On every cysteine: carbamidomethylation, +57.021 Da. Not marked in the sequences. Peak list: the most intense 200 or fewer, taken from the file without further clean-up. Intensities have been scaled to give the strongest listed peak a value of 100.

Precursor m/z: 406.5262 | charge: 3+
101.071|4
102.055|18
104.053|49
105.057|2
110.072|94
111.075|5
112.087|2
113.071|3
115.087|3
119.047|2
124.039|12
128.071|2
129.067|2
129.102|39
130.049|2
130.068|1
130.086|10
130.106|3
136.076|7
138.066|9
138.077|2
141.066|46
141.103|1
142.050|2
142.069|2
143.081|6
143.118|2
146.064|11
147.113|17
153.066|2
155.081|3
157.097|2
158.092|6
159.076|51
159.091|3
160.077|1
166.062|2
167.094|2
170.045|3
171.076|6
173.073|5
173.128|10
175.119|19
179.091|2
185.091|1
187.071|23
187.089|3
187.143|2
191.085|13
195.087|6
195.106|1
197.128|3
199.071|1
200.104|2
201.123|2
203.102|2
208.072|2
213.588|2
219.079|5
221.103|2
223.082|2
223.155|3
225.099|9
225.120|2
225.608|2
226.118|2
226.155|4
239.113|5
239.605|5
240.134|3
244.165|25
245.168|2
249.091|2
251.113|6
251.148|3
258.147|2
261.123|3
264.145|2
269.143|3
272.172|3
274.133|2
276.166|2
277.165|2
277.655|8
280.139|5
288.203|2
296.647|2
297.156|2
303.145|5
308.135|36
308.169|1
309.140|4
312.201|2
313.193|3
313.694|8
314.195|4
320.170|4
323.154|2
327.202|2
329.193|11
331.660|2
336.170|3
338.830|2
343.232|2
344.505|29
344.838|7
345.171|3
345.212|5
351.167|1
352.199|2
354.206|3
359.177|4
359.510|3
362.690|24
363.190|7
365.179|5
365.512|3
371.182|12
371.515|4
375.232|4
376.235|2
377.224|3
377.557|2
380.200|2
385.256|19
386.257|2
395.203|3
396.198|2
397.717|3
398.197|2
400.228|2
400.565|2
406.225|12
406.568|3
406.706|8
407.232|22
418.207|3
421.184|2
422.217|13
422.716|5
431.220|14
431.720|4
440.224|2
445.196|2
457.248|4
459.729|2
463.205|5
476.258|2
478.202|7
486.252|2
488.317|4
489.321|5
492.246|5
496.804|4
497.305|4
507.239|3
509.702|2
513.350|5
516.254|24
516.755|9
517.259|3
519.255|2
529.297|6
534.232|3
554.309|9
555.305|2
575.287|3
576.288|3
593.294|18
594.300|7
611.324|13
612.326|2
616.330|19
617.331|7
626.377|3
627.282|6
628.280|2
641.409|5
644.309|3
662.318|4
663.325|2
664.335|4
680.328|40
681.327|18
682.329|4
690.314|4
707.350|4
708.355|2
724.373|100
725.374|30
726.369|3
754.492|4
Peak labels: y1 = 175.119, y2 = 272.172, y3 = 329.193, y4 = 457.248, y5 = 554.309, y5++ = 277.655, y6 = 611.324, y7 = 724.373, y7++ = 362.690, y8++ = 431.220, y9++ = 459.729, y10++ = 516.254, y10+++ = 344.505, b2 = 187.071, b9++ = 445.196, y1-NH3 = 158.092, y4-NH3 = 440.224, y5-NH3++ = 269.143, y7-NH3 = 707.350, a2 = 159.076, internal P[Oxidation]GH = 308.135, internal P[Oxidation]GHP[Oxidation] = 421.184, internal P[Oxidation]GHP[Oxidation]G = 478.202, Imm-Q = 101.071, Imm-E = 102.055, Imm-H = 110.072, Imm-R-NH3 = 112.087, Imm-H M+1 = 111.075, a2 M+1 = 160.077, internal P[Oxidation]GH M+1 = 309.140, y10+++ M+1 = 344.838, y10+++ M+2 = 345.171, y7++ M+1 = 363.190, y8++ M+1 = 431.720, y10++ M+1 = 516.755, y10++ M+2 = 517.259, y6 M+1 = 612.326, y7-NH3 M+1 = 708.355, y7 M+1 = 725.374
Leading candidate: GEP[Oxidation]GHP[Oxidation]GPQGPR
Posterior probability: 0.90
Modified residues: oxidation on P3 and oxidation on P6 | Molecular formula: C50H76N18O18 | Monoisotopic mass: 1216.5585 Da | Precursor error: -1.4 ppm | Intensity explained: 42% | Bond coverage: 10 of 11 | Protein: Collagen alpha-4(VI) chain (Col6a4, A2AX52) | Protein positions: 1595-1606 | Observed mass: 1216.557 Da

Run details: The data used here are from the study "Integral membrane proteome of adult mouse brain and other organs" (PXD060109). The sample was obtained from Mus musculus. Recorded for this sample: genotype: wild type; material: intestine; extract: integral membrane fraction (carbonate-extracted); time: adult. Digestion: trypsin.